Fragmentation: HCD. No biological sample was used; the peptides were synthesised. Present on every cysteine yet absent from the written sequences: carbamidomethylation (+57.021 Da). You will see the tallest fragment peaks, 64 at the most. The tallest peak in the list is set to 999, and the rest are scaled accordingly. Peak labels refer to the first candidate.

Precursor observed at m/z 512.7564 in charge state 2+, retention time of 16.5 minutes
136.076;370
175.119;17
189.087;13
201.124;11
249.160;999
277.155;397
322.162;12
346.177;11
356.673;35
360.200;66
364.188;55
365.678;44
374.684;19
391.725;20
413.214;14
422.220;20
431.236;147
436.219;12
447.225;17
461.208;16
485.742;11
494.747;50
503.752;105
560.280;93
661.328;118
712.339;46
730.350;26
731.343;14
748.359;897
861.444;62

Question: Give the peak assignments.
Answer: y_1 (175.119), y_3 (360.200), y_4 (431.236), y_5 (560.280), y_6 (661.328), y_7 (748.359), y_7^2+ (374.684), y_8 (861.444), b_2 (277.155), b_3 (364.188), y_6-H2O^2+ (322.162), y_7-H2O (730.350), y_7-H2O^2+ (365.678), y_8-H2O^2+ (422.220), b_3-H2O (346.177), b_4-H2O (447.225), a_2 (249.160), parent-H2O^2+ (503.752), internal-ST (189.087), internal-LS (201.124), imm. Y (136.076)

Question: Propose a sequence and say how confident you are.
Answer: YLSTEAGQR - secure, 99%

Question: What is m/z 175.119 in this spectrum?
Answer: That peak, m/z 175.119, is y_1: the last residue (R), charge 1+.

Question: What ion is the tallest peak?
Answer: m/z 249.160 represents a_2, namely the first 2 residues (YL), charge 1+, minus CO.